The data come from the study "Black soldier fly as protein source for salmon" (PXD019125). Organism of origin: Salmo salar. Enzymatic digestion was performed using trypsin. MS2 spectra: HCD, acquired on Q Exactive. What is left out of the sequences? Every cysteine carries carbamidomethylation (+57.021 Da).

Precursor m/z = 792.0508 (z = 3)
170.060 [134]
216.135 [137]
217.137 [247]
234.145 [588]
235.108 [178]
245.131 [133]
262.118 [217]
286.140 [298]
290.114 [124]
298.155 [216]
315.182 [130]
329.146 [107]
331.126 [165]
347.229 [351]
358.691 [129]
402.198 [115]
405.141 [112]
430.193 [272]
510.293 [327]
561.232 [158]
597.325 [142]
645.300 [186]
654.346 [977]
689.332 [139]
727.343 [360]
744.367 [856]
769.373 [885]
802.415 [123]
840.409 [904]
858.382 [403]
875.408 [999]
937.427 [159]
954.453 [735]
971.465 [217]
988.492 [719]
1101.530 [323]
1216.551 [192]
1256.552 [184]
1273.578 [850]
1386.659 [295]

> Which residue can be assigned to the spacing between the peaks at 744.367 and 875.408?
Delta = 131.041; match: methionine (M) (residue mass 131.040).

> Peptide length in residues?
21 residues.

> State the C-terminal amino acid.
The residue is lysine (K).

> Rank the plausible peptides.
WKTDNVMILGDFNADGSYLSK - high, 99%

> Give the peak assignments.
216.135 (y2-H2O), 217.137 (internal MI-CO), 234.145 (y2), 245.131 (internal MI), 262.118 (internal FN), 286.140 (internal LGD), 298.155 (b2-NH3), 315.182 (b2), 329.146 (internal DNV), 331.126 (internal TDN), 347.229 (y3), 430.193 (internal TDNV), 510.293 (y4), 597.325 (y5), 645.300 (b5), 654.346 (y6), 727.343 (b6-NH3), 744.367 (b6), 769.373 (y7), 840.409 (y8), 858.382 (b7-NH3), 875.408 (b7), 937.427 (y9-NH3), 954.453 (y9), 971.465 (b8-NH3), 988.492 (b8), 1101.530 (y10), 1216.551 (y11), 1256.552 (y12-NH3), 1273.578 (y12), 1386.659 (y13)